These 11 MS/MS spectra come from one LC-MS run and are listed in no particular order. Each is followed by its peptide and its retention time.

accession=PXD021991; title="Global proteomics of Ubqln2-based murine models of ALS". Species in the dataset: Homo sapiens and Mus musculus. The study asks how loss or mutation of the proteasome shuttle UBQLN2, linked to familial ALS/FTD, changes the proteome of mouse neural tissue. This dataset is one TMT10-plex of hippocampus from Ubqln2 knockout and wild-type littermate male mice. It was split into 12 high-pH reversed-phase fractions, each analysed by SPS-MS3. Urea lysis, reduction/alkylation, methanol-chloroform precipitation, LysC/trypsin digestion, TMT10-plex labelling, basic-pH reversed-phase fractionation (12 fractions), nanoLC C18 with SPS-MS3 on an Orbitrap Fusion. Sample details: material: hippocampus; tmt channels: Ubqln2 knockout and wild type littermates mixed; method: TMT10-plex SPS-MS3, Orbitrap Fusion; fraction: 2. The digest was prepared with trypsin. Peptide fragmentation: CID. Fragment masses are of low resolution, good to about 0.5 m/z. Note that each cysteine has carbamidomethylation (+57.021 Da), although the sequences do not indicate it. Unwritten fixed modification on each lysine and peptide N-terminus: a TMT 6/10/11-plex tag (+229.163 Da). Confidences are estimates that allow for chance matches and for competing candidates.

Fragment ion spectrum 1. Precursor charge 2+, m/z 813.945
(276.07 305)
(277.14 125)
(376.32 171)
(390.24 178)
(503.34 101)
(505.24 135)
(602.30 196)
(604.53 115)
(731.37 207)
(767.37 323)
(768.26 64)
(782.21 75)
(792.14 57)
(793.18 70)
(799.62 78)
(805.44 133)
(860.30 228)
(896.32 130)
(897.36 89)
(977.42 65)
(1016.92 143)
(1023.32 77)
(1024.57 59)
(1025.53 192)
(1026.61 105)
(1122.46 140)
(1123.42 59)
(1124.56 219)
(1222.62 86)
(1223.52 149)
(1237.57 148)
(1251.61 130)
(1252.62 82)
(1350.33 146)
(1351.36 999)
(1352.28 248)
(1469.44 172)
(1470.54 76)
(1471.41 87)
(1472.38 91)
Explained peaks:
mz,ion
376.32,y(1) +K
505.24,y(2) +E
604.53,y(3) +V
767.37,y(4) +Y
896.32,y(5) +E
1025.53,y(6) +E
1124.56,y(7) +V
1237.57,y(8) +L
390.24,b(1) +C
503.34,b(2) +L
602.30,b(3) +V
731.37,b(4) +E
860.30,b(5) +E
1023.32,b(6) +Y
1122.46,b(7) +V
1251.61,b(8) +E
1223.52,a(8)
768.26,y(4) isotope
897.36,y(5) isotope
1026.61,y(6) isotope
1123.42,b(7) isotope
1252.62,b(8) isotope
Peptide candidates:
- CLVEEYVEK	near certain
Eluted at 74.4 min

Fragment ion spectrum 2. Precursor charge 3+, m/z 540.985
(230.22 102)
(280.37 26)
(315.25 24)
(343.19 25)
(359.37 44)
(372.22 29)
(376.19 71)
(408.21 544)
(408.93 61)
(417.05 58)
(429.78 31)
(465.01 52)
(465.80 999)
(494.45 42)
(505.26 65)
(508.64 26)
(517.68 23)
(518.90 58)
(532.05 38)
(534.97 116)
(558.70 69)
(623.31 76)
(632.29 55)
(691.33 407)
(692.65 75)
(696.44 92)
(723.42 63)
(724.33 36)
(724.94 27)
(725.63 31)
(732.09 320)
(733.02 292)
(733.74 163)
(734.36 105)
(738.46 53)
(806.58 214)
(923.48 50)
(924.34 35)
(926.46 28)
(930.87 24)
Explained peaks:
mz,ion
376.19,y(1) +K
505.26,y(2) +E
691.33,y(4) +GE
806.58,y(5) +D
517.68,y(7)²⁺ +LD
408.21,b(3)²⁺ +KLD
465.80,b(4)²⁺ +D
494.45,b(5)²⁺ +G
558.70,b(6)²⁺ +E
623.31,b(7)²⁺ +E
534.97,parent-H2O³⁺
Peptide candidates:
- KLDDGEEK	near certain
Eluted at 18.8 min

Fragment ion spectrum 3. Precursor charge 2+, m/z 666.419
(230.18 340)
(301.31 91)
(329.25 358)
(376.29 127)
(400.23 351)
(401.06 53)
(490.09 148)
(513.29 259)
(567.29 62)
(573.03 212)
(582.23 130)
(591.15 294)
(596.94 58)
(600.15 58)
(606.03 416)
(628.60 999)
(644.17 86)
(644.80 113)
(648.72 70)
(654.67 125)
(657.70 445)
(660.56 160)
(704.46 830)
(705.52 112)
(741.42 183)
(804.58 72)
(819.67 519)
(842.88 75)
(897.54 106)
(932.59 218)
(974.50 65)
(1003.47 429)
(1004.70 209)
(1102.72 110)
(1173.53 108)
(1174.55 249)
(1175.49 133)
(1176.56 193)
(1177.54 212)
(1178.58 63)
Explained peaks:
mz,ion
376.29,y(1) +K
490.09,y(2) +N
591.15,y(3) +T
704.46,y(4) +L
819.67,y(5) +D
932.59,y(6) +I
1003.47,y(7) +A
329.25,b(1) +V
400.23,b(2) +A
513.29,b(3) +I
628.60,b(4) +D
741.42,b(5) +L
301.31,a(1)
657.70,parent-H2O²⁺
401.06,b(2) isotope
705.52,y(4) isotope
Peptide candidates:
- VAIDLTNK	near certain
Eluted at 70.8 min

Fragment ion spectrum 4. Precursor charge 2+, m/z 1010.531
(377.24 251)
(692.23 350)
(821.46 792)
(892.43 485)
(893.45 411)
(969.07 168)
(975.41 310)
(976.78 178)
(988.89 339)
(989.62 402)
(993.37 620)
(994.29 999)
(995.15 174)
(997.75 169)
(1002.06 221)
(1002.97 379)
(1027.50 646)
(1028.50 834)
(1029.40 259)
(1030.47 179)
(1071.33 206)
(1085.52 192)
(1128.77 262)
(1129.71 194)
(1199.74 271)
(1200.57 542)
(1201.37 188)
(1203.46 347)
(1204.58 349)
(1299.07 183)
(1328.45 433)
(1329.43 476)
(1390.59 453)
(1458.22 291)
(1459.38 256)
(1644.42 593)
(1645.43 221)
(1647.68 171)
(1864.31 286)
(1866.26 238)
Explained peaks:
mz,ion
1027.50,y(8)
1128.77,y(9) +T
1199.74,y(10) +A
1328.45,y(11) +E
377.24,b(1) +F
692.23,b(3) +WE
821.46,b(4) +E
892.43,b(5) +A
993.37,b(6) +T
1203.46,b(8) +PI
975.41,b(6)-H2O
1129.71,y(9) isotope
Peptide candidates:
- FWEEATPIWITNQR	near certain
Eluted at 141.4 min

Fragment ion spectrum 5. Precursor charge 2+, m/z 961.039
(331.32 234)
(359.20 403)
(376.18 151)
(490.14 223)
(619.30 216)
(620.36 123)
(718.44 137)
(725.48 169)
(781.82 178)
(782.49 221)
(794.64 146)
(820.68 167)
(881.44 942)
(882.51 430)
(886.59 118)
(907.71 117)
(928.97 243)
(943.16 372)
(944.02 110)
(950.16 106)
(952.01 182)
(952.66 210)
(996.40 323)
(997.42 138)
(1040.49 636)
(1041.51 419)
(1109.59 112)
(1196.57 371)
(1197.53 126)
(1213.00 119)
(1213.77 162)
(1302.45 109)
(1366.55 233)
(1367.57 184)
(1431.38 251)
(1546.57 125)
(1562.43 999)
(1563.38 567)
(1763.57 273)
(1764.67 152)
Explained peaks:
mz,ion
376.18,y(1) +K
490.14,y(2) +N
619.30,y(3) +E
718.44,y(4) +V
881.44,y(5) +Y
996.40,y(6) +D
1109.59,y(7) +I
1196.57,y(8) +S
1366.55,y(10) +GL
1562.43,y(12) +PV
781.82,y(12)²⁺
359.20,b(1) +E
725.48,b(5)
1040.49,b(8) +SID
1302.45,b(10) +YV
331.32,a(1)
952.01,parent-H2O²⁺
882.51,y(5) isotope
997.42,y(6) isotope
1041.51,b(8) isotope
1197.53,y(8) isotope
1367.57,y(10) isotope
1563.38,y(12) isotope
Peptide candidates:
- EPVGLSIDYVENK	near certain
Eluted at 96.0 min

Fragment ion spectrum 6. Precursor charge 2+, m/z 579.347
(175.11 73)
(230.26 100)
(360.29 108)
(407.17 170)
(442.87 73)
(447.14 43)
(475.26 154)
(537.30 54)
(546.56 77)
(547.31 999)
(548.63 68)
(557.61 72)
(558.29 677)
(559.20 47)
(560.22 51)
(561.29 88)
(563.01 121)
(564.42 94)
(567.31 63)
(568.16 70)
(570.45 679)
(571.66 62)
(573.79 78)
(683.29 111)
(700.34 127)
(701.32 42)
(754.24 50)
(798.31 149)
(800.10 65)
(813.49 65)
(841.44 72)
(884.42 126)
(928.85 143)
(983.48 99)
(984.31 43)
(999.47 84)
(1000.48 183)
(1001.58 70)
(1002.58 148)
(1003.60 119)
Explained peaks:
mz,ion
175.11,y(1) +R
841.44,y(8)
475.26,b(3) +SSA
700.34,b(5) +PQ
813.49,b(6) +L
884.42,b(7) +A
983.48,b(8) +V
447.14,a(3)
683.29,y(6) or b(5)-NH3
570.45,parent-H2O²⁺
701.32,b(5) isotope
984.31,b(8) isotope
Peptide candidates:
- SSAPQLAVR	near certain
Eluted at 22.0 min

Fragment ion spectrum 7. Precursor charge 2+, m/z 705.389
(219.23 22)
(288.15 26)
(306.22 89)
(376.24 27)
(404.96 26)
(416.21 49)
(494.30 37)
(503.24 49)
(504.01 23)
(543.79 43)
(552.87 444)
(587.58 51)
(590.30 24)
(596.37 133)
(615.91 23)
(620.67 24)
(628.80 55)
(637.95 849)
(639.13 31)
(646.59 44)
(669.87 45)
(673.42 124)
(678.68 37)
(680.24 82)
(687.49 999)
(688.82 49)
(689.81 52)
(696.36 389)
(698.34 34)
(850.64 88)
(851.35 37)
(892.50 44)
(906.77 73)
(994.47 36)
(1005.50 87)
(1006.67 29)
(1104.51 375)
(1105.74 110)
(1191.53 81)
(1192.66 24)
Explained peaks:
mz,ion
219.23,y(2) +TV
306.22,y(3) +S
994.47,y(11)
416.21,b(2) +SV
503.24,b(3) +S
590.30,b(4) +S
892.50,b(8)
1005.50,b(9) +L
1104.51,b(10) +V
1191.53,b(11) +S
288.15,y(3)-H2O
696.36,parent-H2O²⁺
1006.67,b(9) isotope
1192.66,b(11) isotope
Peptide candidates:
- SVSSGSGTLVSTV	near certain
Eluted at 56.2 min

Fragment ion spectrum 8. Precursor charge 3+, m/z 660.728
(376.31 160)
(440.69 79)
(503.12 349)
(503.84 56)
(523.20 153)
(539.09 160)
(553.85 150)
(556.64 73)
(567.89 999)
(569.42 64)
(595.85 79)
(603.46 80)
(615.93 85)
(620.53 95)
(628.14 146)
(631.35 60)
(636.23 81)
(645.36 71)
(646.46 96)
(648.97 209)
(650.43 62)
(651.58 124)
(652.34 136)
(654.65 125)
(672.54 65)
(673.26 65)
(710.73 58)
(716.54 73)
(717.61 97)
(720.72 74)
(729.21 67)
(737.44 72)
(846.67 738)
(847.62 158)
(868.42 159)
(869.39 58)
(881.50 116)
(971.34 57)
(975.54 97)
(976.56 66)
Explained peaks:
mz,ion
376.31,y(1) +K
523.20,y(2) +F
636.23,y(3) +L
846.67,y(5) +PL
975.54,y(6) +E
556.64,y(7)²⁺ +H
868.42,b(7)
503.12,b(8)²⁺ +H
567.89,b(9)²⁺ +E
650.43,b(5)-H2O
737.44,b(6)-H2O
654.65,parent-H2O³⁺
869.39,b(7) isotope
976.56,y(6) isotope
Peptide candidates:
- GPGLNSIHEPLLFK	near certain
Eluted at 107.0 min

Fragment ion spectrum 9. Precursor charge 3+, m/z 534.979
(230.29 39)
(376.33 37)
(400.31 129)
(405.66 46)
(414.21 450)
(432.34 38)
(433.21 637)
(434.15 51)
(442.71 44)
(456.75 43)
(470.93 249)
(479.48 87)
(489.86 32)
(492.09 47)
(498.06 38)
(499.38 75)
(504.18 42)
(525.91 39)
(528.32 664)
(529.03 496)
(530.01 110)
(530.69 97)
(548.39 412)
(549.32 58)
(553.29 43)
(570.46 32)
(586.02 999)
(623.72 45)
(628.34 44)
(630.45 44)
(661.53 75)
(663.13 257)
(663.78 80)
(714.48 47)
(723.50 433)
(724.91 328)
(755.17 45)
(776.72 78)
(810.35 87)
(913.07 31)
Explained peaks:
mz,ion
376.33,y(1) +K
433.21,y(2) +G
548.39,y(3) +D
663.13,y(4) +D
499.38,b(2) +RL
570.46,b(3) +A
414.21,b(5)²⁺ +QE
470.93,b(6)²⁺ +L
528.32,b(7)²⁺ +D
586.02,b(8)²⁺ +D
434.15,y(2) isotope
549.32,y(3) isotope
Peptide candidates:
- RLAQELDDGK	near certain
Eluted at 34.2 min

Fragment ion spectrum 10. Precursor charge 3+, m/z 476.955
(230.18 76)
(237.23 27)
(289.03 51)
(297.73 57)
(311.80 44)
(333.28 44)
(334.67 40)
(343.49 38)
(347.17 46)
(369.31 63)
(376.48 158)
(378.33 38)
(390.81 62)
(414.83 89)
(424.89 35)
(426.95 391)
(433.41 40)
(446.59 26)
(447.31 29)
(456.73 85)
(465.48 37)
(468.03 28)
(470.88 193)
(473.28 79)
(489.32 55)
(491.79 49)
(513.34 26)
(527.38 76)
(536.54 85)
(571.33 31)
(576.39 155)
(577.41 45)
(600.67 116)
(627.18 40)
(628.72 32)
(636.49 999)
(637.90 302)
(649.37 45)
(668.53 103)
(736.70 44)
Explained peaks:
mz,ion
376.48,y(1) +K
489.32,y(2) +L
576.39,y(3) +S
426.95,y(5)²⁺ +FE
470.88,b(6)²⁺
Peptide candidates:
- VFTFESLK	very likely
Eluted at 33.4 min

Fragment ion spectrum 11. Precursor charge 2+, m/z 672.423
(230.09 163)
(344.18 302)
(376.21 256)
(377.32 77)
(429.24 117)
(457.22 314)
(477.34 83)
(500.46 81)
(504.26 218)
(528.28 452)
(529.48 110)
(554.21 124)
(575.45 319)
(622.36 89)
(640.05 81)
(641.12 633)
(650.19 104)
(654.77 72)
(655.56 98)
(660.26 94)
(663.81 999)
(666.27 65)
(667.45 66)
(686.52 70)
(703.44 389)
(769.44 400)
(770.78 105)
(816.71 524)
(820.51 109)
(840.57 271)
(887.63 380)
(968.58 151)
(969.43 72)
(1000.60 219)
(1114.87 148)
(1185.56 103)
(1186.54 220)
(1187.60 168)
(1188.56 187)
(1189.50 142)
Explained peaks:
mz,ion
376.21,y(1) +K
504.26,y(2) +Q
575.45,y(3) +A
703.44,y(4) +Q
816.71,y(5) +L
887.63,y(6) +A
1000.60,y(7) +L
344.18,b(1) +N
457.22,b(2) +L
528.28,b(3) +A
769.44,b(5) +LQ
840.57,b(6) +A
968.58,b(7) +Q
686.52,y(4)-NH3
429.24,a(2)
500.46,a(3)
663.81,parent-H2O²⁺
377.32,y(1) isotope
969.43,b(7) isotope
Peptide candidates:
- NLALQAQK	near certain
Eluted at 41.1 min